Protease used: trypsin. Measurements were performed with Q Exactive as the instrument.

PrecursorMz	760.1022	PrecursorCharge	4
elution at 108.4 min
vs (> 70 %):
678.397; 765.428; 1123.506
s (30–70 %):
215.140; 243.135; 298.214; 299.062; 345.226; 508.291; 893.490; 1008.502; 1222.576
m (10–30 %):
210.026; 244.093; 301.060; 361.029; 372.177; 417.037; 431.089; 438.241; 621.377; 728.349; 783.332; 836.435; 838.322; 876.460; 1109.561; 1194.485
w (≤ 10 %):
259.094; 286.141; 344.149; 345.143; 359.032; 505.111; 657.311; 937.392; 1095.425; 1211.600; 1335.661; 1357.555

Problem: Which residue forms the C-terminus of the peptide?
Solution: R (arginine).

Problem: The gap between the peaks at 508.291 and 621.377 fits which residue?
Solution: Peak-to-peak difference 113.086; matches leucine or isoleucine (L/I), residue mass 113.084.

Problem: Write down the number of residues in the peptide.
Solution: It has 27 residues.

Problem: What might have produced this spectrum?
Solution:
  LEEVDAAYDAGRC[Carbamidomethyl]DVYTTDQSGLYGIR: high

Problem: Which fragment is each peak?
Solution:
765.428: y7
678.397: y6
243.135: b2
215.140: a2
508.291: y4
893.490: y8
345.226: y3
372.177: b3
1109.561: y10
876.460: y8-17
438.241: y8-18^2
621.377: y5
783.332: b14^2
244.093: int. DQ
728.349: b7
345.143: int. TDQ
286.141: int. VDA
259.094: int. EE
657.311: b6
344.149: int. EVD

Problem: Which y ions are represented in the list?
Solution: y3, y4, y5, y6, y7, y8 and y10.

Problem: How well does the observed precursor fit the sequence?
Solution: m/z (calc) = 760.1016; error = +0.9 ppm.

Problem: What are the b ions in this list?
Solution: b2, b3, b6, b7 and b14.